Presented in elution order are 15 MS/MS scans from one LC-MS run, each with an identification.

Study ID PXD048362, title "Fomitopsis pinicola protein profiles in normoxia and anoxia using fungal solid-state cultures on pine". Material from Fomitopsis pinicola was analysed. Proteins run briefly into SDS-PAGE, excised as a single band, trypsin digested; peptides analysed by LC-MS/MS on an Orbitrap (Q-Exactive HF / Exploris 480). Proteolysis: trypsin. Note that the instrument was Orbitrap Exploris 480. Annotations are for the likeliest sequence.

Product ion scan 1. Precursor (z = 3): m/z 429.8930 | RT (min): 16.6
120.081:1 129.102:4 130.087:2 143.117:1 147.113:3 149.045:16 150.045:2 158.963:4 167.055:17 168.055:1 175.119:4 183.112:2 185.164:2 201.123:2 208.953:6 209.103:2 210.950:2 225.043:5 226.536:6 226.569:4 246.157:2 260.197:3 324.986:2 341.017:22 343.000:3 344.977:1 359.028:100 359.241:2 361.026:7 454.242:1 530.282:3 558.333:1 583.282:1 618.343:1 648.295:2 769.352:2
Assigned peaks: {"175.119": "y1 +R", "246.157": "y2 +A", "359.241": "y3 +L", "558.333": "y6 +GAA", "530.282": "y10^2+", "454.242": "b4-H2O", "583.282": "b5-H2O", "769.352": "b7-H2O", "201.123": "a2"}
Interpretation: EVSREEGAALAR
Confidence: 90%
Other possibilities: none close
Formula: C52H90N18O20 | Share of listed intensity explained: 7%

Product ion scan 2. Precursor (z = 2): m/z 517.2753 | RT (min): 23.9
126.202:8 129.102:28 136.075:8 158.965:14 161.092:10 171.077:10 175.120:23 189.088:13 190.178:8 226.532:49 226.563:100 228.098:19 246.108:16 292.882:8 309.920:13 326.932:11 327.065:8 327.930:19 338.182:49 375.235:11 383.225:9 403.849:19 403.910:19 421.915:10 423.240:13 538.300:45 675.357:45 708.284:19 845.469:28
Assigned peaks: {"175.120": "y1 +R", "375.235": "y3 +SL", "538.300": "y4 +Y", "675.357": "y5 +H", "338.182": "y5^2+", "845.469": "y7 +GL", "423.240": "y7^2+", "189.088": "b2 +ST", "246.108": "b3 +G", "171.077": "b2-H2O", "228.098": "b3-H2O", "161.092": "a2", "136.075": "immonium Y"}
Interpretation: STGLHYSLR
Confidence: 99%
Other possibilities: none close
Formula: C45H72N14O14 | Share of listed intensity explained: 46%

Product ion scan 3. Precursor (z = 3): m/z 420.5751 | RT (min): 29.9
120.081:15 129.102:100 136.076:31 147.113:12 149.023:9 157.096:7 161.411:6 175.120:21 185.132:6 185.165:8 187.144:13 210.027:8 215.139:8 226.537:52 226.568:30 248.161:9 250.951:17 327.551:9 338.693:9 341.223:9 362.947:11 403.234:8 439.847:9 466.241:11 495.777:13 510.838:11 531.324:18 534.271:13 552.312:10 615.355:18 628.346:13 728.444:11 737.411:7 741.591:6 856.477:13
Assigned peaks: {"147.113": "y1 +K", "248.161": "y2 +T", "495.777": "y9^2+", "552.312": "y10^2+ +L", "157.096": "b2 +GV", "341.223": "b4 +LA", "129.102": "a2", "120.081": "immonium F"}
Interpretation: GVLARPFAAETK
Confidence: 90%
Other possibilities: none close
Formula: C57H94N16O16 | Share of listed intensity explained: 32%

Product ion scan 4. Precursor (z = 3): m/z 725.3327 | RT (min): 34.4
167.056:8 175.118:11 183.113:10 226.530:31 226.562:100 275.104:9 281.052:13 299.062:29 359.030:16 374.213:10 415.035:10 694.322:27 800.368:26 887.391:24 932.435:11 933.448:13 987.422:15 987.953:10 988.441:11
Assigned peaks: {"175.118": "y1 +R", "694.322": "y12^2+", "800.368": "y14^2+ +PD", "887.391": "y16^2+ +SS", "987.422": "y18^2+ +AE", "183.113": "b2-H2O"}
Interpretation: ISAESSPDLPTDDEAADERR
Confidence: 90%
Other possibilities: none close
Formula: C87H140N26O39 | Share of listed intensity explained: 29%

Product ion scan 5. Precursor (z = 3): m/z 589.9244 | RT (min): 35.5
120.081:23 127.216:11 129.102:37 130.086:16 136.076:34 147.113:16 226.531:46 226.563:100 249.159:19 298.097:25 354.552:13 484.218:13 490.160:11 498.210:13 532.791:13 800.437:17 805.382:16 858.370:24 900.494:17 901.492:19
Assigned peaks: {"147.113": "y1 +K", "858.370": "y8", "498.210": "y9^2+ +H", "298.097": "b2 +HC[Carbamidomethyl]", "484.218": "b8^2+", "129.102": "y1-H2O", "130.086": "y1-NH3", "120.081": "immonium F"}
Interpretation: HC[Carbamidomethyl]LTNFHGMSFSSDK
Confidence: 90%
Other possibilities: none close
Formula: C75H110N22O24S2 | Share of listed intensity explained: 35%

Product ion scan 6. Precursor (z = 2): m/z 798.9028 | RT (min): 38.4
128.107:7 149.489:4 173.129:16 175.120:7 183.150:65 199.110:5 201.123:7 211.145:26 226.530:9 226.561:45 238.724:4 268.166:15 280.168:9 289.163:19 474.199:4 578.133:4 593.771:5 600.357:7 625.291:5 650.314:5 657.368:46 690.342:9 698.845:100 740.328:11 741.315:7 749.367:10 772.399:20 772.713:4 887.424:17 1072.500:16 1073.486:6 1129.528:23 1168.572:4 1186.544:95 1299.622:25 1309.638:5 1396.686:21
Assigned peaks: {"175.120": "y1 +R", "289.163": "y2 +N", "600.357": "y5 +PTI", "657.368": "y6 +G", "772.399": "y7 +D", "887.424": "y8 +D", "1072.500": "y10 +GQ", "1129.528": "y11 +G", "1186.544": "y12 +G", "593.771": "y12^2+", "1299.622": "y13 +L", "650.314": "y13^2+", "1396.686": "y14 +P", "698.845": "y14^2+", "749.367": "y15^2+ +T", "201.123": "b2 +VT", "690.342": "y14-NH3^2+", "280.168": "b3-H2O", "173.129": "a2", "183.150": "int PL-CO", "199.110": "int TP", "211.145": "int PL", "268.166": "int PLG"}
Interpretation: VTPLGGGQDDGPTINR
Confidence: 99%
Other possibilities: none close
Formula: C66H109N21O25 | Share of listed intensity explained: 83%

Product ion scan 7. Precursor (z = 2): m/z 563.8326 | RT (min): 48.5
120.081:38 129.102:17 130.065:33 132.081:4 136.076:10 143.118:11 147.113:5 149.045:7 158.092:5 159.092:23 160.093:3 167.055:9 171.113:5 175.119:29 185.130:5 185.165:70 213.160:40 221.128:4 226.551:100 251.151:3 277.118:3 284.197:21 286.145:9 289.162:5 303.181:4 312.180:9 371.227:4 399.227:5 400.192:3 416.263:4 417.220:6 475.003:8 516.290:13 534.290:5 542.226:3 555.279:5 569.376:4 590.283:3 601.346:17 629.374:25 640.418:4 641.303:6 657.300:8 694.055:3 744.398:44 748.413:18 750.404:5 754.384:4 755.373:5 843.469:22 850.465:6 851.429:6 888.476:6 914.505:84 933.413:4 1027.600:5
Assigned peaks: {"175.119": "y1 +R", "289.162": "y2 +N", "417.220": "y3 +Q", "516.290": "y4 +V", "629.374": "y5 +I", "744.398": "y6 +D", "843.469": "y7 +V", "914.505": "y8 +A", "213.160": "b2 +VI", "284.197": "b3 +A", "158.092": "y1-NH3", "400.192": "y3-NH3", "185.165": "a2", "143.118": "int AV-CO", "171.113": "int AV", "185.130": "int IA", "399.227": "int IAVD"}
Interpretation: VIAVDIVQNR
Confidence: 99%
Other possibilities: none close
Formula: C49H87N15O15 | Share of listed intensity explained: 49%

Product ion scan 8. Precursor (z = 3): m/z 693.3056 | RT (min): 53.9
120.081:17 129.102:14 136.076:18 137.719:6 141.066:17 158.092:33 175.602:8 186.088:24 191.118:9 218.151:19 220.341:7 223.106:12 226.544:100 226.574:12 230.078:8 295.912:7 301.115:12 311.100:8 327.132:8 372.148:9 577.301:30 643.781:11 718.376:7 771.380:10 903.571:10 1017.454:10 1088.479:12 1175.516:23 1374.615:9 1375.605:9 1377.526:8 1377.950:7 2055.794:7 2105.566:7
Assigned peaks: {"218.151": "y2 +AK", "577.301": "y5 +PFD", "771.380": "y7 +GH", "1017.454": "y9 +MD", "1088.479": "y10 +A", "1175.516": "y11 +S", "1374.615": "y13 +AQ", "186.088": "b2 +NA", "129.102": "y1-H2O", "643.781": "y12-NH3^2+", "158.092": "a2", "301.115": "int AND", "120.081": "immonium F"}
Interpretation: NANDAAFAQSAMDGHPFDAK
Confidence: 90%
Other possibilities: none close
Formula: C88H128N26O31S | Share of listed intensity explained: 44%

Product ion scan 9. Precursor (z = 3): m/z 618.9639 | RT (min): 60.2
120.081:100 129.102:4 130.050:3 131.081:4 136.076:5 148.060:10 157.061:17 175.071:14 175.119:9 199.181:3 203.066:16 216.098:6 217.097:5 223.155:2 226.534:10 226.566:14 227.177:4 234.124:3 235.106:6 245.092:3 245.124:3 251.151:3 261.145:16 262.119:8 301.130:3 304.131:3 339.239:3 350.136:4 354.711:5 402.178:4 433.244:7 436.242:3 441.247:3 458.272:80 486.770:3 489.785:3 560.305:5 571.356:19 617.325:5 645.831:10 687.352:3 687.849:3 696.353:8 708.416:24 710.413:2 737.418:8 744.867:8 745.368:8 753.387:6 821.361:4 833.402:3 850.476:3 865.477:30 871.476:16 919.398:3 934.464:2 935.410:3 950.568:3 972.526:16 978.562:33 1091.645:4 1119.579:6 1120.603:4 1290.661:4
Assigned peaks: {"175.119": "y1 +R", "458.272": "y4 +PVS", "571.356": "y5 +I", "708.416": "y6 +H", "354.711": "y6^2+", "871.476": "y7 +Y", "436.242": "y7^2+", "972.526": "y8 +T", "486.770": "y8^2+", "1119.579": "y9 +F", "560.305": "y9^2+", "617.325": "y10^2+ +N", "1290.661": "y11 +G", "645.831": "y11^2+", "696.353": "y12^2+ +T", "753.387": "y13^2+ +N", "203.066": "b2 +SD", "350.136": "b3 +F", "245.124": "y2-NH3", "441.247": "y4-NH3", "687.352": "y12-H2O^2+", "687.849": "y12-NH3^2+", "744.867": "y13-NH3^2+", "175.071": "a2", "216.098": "int NT", "223.155": "int HI-CO", "234.124": "int FN-CO", "251.151": "int HI", "262.119": "int FN", "301.130": "int YH", "402.178": "int TYH", "120.081": "immonium F", "136.076": "immonium Y", "745.368": "y13-NH3^2+ M+1"}
Interpretation: SDFNTGNFTYHIPVSR
Confidence: 99%
Other possibilities: none close
Formula: C83H119N23O26 | Share of listed intensity explained: 66%

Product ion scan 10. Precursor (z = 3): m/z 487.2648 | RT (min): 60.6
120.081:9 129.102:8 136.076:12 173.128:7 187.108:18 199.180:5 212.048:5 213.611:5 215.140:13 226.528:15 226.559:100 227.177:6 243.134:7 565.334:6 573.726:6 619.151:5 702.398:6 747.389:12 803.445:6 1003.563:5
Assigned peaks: {"565.334": "y5", "702.398": "y6 +H", "803.445": "y7 +T", "1003.563": "y9 +SI", "243.134": "b2 +LE", "129.102": "y1-H2O", "187.108": "y2-NH3", "215.140": "a2", "120.081": "immonium F"}
Interpretation: LEDVSITHLTFGK
Confidence: 90%
Other possibilities: none close
Formula: C66H106N16O21 | Share of listed intensity explained: 31%

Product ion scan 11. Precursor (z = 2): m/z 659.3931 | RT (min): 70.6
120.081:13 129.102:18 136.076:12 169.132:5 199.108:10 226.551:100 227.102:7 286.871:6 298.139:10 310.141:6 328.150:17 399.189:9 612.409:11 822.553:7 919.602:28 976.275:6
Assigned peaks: {"612.409": "y6", "822.553": "y8 +PI", "919.602": "y9 +P", "199.108": "b2 +TP", "328.150": "b3 +E", "399.189": "b4 +A", "129.102": "y1-H2O", "310.141": "b3-H2O", "298.139": "int PEA"}
Interpretation: TPEAPPIPLAALK
Confidence: 90%
Other possibilities: none close
Formula: C62H104N14O17 | Share of listed intensity explained: 44%

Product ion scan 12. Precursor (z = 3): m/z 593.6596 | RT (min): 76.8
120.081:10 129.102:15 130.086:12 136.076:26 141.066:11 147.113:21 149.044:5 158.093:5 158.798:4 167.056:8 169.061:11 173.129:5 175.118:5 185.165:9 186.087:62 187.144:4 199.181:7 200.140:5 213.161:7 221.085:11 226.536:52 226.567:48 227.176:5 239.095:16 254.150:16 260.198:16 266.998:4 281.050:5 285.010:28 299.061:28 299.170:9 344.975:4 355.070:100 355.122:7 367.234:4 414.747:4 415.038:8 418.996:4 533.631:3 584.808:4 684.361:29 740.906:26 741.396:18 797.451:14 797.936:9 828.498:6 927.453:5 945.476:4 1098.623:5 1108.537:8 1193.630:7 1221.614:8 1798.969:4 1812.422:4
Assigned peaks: {"147.113": "y1 +K", "260.198": "y2 +I", "684.361": "y12^2+", "740.906": "y13^2+ +L", "797.451": "y14^2+ +I", "186.087": "b2 +AN", "299.170": "b3 +I", "129.102": "y1-H2O", "130.086": "y1-NH3", "169.061": "b2-NH3", "158.093": "a2", "136.076": "immonium Y"}
Interpretation: ANILSISRDDLASYIK
Confidence: 90%
Other possibilities: none close
Formula: C78H131N21O26 | Share of listed intensity explained: 32%

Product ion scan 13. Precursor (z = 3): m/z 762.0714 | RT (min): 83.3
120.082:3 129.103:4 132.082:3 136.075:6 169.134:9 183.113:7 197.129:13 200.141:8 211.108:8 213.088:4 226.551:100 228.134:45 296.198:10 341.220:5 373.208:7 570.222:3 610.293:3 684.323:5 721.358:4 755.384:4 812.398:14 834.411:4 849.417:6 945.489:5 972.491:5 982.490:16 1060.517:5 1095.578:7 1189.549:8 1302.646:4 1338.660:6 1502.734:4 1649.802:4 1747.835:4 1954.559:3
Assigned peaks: {"373.208": "y3 +PEK", "684.323": "y6 +SSH", "812.398": "y8 +GA", "982.490": "y10 +GI", "1095.578": "y11 +I", "1338.660": "y13 +DQ", "1747.835": "y16 +VFY", "972.491": "y18^2+ +PV", "228.134": "b2 +LN", "341.220": "b3 +I", "129.103": "y1-H2O", "211.108": "b2-NH3", "200.141": "a2", "169.134": "int PV-CO", "197.129": "int PV", "296.198": "int PVV", "721.358": "int PVVFYD", "120.082": "immonium F", "136.075": "immonium Y"}
Interpretation: LNIPVVFYDQIGIGASSHPEK
Confidence: 90%
Other possibilities: none close
Formula: C105H162N26O31 | Share of listed intensity explained: 52%

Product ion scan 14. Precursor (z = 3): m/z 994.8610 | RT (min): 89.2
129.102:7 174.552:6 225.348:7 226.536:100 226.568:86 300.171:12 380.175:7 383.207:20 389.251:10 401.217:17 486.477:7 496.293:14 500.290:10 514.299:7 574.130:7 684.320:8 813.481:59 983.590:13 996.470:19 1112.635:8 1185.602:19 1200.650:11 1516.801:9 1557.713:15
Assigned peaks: {"389.251": "y3 +TLR", "813.481": "y7", "983.590": "y9 +AV", "1112.635": "y10 +E", "1516.801": "y14", "1185.602": "y22^2+", "300.171": "b2 +LW", "401.217": "b3 +T", "514.299": "b4 +L", "383.207": "b3-H2O", "496.293": "b4-H2O", "500.290": "int WTLV", "684.320": "int PAEEKE"}
Interpretation: LWTLVPAEEKEGLTESSEAVPVIDTLR
Confidence: 90%
Other possibilities: none close
Formula: C133H216N32O45 | Share of listed intensity explained: 43%

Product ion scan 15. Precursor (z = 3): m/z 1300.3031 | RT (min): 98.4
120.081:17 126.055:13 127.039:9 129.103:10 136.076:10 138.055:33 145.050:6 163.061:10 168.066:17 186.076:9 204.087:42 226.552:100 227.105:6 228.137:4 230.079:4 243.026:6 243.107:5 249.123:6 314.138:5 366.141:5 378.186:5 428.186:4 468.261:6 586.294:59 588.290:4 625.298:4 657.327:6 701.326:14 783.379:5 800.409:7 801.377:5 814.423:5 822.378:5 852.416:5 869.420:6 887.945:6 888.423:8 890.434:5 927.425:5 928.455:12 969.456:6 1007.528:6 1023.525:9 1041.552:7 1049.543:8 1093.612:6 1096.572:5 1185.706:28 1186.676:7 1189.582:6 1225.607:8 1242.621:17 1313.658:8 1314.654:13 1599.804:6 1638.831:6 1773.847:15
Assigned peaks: {"586.294": "y5", "701.326": "y6 +D", "814.423": "y7 +I", "928.455": "y8 +N", "1041.552": "y9 +L", "1242.621": "y12 +GGS", "1313.658": "y13 +A", "657.327": "y13^2+", "1773.847": "y17", "249.123": "b2 +FT", "1599.804": "b14", "800.409": "b14^2+", "1023.525": "y9-H2O", "1225.607": "y12-NH3", "378.186": "b3-H2O", "314.138": "int PES", "468.261": "int PNGAK", "120.081": "immonium F", "136.076": "immonium Y"}
Interpretation: FTFPNGAKPYFTLDLANDLPESFAGGSLNIDPEQGR
Confidence: 90%
Other possibilities: none close
Formula: C177H260N44O56 | Share of listed intensity explained: 34%